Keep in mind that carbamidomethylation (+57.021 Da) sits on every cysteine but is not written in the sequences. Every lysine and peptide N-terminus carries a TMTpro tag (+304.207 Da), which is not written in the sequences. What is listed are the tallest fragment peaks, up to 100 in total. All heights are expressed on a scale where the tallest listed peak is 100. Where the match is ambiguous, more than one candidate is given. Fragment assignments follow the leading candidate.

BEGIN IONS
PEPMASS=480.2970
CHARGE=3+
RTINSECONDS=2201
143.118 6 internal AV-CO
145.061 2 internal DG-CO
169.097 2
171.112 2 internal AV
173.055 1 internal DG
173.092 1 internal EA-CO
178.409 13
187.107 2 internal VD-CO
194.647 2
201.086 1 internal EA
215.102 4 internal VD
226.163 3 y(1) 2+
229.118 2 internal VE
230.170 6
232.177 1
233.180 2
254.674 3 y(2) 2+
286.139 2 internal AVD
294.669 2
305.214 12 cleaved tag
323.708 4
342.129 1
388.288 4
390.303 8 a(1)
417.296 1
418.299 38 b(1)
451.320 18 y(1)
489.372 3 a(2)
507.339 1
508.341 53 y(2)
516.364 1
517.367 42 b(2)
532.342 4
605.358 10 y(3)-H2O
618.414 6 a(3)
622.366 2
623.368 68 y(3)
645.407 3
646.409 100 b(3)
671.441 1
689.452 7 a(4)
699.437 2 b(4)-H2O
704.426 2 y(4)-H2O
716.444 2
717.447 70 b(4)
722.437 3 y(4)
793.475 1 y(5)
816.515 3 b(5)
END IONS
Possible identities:
1. LVEAVDGK	0.90
2. IVEAVDGK	0.10
The sequence fits with Ile and with Leu.
PTMs: only the fixed ones
Bond coverage: 7 of 7
Precursor neutral mass: 1437.869 Da
Order not shown by the fragments: none

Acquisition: The sample was prepared from Homo sapiens. Experimental condition: strain: HCT116; material: cell lysate; extract: soluble fraction after 48-58 °C heat gradient; multiplexed treatments: water control, O-acetyl-ADP-ribose, ADP-ribose, nicotinamide, NAD, AMP (1 mM each). Proteolysis was carried out with trypsin. Mass spectrometer: Orbitrap Fusion Lumos. Fragmentation method: HCD.